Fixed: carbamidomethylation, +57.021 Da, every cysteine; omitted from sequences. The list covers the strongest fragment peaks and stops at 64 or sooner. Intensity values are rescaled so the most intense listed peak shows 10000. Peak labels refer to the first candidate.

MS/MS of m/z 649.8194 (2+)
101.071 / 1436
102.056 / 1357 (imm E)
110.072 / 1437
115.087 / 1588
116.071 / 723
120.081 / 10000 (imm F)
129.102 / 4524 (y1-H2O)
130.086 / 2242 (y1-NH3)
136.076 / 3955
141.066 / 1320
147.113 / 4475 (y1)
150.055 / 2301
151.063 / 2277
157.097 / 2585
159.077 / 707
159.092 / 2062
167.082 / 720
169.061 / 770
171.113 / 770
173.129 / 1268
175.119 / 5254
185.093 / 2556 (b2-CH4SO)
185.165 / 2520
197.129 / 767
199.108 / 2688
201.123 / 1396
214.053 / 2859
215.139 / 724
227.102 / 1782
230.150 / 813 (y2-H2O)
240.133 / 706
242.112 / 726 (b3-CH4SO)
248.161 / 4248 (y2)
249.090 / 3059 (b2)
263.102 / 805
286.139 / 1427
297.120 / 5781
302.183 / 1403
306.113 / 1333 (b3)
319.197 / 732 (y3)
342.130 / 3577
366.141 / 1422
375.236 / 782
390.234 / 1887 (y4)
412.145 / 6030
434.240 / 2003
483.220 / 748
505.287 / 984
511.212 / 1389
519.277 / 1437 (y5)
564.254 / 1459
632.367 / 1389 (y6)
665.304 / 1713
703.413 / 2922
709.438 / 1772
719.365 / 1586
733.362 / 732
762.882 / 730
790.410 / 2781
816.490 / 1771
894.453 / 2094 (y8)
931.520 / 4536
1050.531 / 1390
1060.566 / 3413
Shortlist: {"TM[Oxidation]GVDFIEAATK": 0.99}
PTMs: oxidation on M2 | Calculated mass: 1297.6224 Da | Matched intensity: 31% | Bonds covered: 9 of 11 | Source protein: Carbamoyl phosphate synthase arginine-specific large chain (PHATRDRAFT_24195, B7GEG8) | Protein's organism: Phaeodactylum tricornutum | Precursor neutral mass: 1297.624 Da | Order not shown by the fragments: T1-M2, D5-F6

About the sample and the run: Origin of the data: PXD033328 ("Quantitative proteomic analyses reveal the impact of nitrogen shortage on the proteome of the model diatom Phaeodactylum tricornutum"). Derived from Phaeodactylum tricornutum. Experimental condition: strain: Pt1 CCMP2561; material: cells; time: 7 days. Digestion enzyme: trypsin. Tandem mass spectra were obtained on Q Exactive HF by means of HCD fragmentation.